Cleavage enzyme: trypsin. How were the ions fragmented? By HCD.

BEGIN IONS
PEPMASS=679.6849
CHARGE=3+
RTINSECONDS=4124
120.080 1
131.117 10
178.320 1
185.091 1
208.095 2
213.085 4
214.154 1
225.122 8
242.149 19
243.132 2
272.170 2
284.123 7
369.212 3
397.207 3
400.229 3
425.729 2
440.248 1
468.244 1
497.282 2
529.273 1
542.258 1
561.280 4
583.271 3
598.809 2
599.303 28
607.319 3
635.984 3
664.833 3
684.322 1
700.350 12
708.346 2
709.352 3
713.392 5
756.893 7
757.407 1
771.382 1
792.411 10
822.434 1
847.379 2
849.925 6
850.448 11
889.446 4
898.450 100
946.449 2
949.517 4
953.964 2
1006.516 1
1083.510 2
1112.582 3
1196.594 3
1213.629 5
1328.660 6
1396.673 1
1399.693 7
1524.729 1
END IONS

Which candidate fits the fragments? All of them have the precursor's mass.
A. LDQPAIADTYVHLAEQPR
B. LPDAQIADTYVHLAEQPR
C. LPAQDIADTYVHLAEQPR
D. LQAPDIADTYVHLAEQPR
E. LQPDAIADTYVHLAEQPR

LQPDAIADTYVHLAEQPR (E). The b and y ion matches total 16 for A, 16 for B, 15 for C, 17 for D and 19 for E.

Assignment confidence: confident, 99%
Assigned peaks: y16^2 898.45 | y16^3 599.30 | b2 242.15 | y12^2 700.35 | y7 850.45 | y14^2 792.41 | b2-17 225.12 | y12 1399.69 | int. PDA 284.12 | y13^2 756.89 | y15^2 849.93 | y11 1328.66 | y6 713.39 | y10 1213.63 | y8 949.52 | y16-18^2 889.45 | int. PD 213.09 | y9 1112.58 | int. PDAI 397.21 | int. PDAIAD 583.27 | y10^2 607.32 | y10-17 1196.59 | y11^2 664.83 | y3 400.23 | y2 272.17 | y17-17^2 953.96 | y7^2 425.73 | y10-17^2 598.81 | y4 529.27 | int. PDAIA 468.24 | a2 214.15 | int. PD-28 185.09